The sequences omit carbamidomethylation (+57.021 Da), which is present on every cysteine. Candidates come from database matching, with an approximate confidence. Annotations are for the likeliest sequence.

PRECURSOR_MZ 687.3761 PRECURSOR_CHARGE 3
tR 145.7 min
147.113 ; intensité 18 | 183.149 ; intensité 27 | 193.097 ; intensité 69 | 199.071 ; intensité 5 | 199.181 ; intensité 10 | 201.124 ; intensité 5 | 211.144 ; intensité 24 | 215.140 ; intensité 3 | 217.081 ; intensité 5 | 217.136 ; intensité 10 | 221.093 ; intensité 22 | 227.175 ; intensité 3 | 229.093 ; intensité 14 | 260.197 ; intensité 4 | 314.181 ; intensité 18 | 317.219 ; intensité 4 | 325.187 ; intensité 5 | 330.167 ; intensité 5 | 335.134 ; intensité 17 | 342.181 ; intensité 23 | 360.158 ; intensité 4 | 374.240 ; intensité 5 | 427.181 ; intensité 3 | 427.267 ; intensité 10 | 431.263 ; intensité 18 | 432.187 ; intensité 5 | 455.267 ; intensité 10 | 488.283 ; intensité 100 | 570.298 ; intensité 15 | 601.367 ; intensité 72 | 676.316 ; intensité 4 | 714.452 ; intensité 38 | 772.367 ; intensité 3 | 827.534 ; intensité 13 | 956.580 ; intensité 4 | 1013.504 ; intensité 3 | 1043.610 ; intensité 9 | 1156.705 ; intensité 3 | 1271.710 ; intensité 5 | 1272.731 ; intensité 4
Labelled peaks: 147.113 y1, 260.197 y2, 317.219 y3, 374.240 y4, 431.263 y5, 488.283 y6, 601.367 y7, 714.452 y8, 827.534 y9, 956.580 y10, 1043.610 y11, 1156.705 y12, 1271.710 y13, 221.093 b2, 335.134 b3, 432.187 b4, 676.316 b6, 772.367 b7-NH3, 193.097 a2, 183.149 int PI-CO, 199.071 int SE-H2O, 199.181 int LL-CO, 201.124 int LS, 211.144 int PI, 217.081 int SE, 227.175 int LL, 229.093 int GGGG, 325.187 int NPI, 330.167 int LSE, 360.158 int MID, 455.267 int PIMI, 570.298 int PIMID
Putative peptide: GYNPIMIDLSELLLGGGGIK
ID confidence: secure
Runners-up: nothing close
Modified residues: none
Calculated mass: 2059.1024 Da
Precursor error: +2.0 ppm
Backbone bonds with an ion: 17 of 19
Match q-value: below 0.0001

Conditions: Source species: Microbacterium sp. Recorded for this sample: strain: HG3. Peptides were generated by digestion with trypsin. MS/MS acquired on Q Exactive HF.